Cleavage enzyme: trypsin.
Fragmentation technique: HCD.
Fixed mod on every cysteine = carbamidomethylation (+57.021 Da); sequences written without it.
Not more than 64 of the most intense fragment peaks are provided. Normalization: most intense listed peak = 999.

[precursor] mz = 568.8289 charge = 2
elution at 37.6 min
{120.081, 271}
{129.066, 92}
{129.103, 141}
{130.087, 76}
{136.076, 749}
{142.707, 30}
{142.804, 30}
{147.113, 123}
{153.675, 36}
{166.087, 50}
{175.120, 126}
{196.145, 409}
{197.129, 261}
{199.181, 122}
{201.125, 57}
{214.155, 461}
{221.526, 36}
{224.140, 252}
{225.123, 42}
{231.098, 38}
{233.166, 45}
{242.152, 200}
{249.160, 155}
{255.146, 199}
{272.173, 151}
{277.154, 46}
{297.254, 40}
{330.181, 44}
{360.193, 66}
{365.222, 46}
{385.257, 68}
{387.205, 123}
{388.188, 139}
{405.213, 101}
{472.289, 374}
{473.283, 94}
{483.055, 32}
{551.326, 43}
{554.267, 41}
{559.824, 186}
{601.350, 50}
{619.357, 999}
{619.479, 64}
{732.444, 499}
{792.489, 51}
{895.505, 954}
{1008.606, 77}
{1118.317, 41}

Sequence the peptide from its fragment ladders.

The precursor is at m/z 568.8289, its charge is 2+, and its neutral mass is 1135.643 Da.

y series, read from the C-terminus, starting from water plus a proton (19.018):
y1 175.120: +156.102 = R
y2 272.173: +97.053 = P
y3 385.257: +113.084 = L/I
y4 472.289: +87.032 = S
y5 619.357: +147.068 = F
y6 732.444: +113.087 = L/I
y7 895.505: +163.061 = Y
The whole peptide (MH+) lies 241.15 above the last y ion, matching perhaps L/I + Q (order unknown)

Start at 1.007 (a proton) and follow the b series from the N-terminus:
b2 242.152: +241.145 = perhaps L/I + Q (order unknown)
b3 405.213: +163.061 = Y

These singly charged ions give only part of the sequence: {241.145}YLFSLPR. I and L are not distinguished.

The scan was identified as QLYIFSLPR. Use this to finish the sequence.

Gap 241.145 -> QL (241.143)
Peptide mass: 1135.639 Da (calculated).

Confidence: secure
Ions assigned:
y1 175.120
y2 272.173
y3 385.257
y4 472.289
y5 619.357
y6 732.444
y7 895.505
b2 242.152
b3 405.213
y2-NH3 255.146
y5-H2O 601.350
b2-H2O 224.140
b2-NH3 225.123
b3-H2O 387.205
b3-NH3 388.188
a2 214.155
precursor-H2O++ 559.824
internal SL 201.125
internal LY-CO 249.160
internal LY 277.154
imm. F 120.081
imm. Y 136.076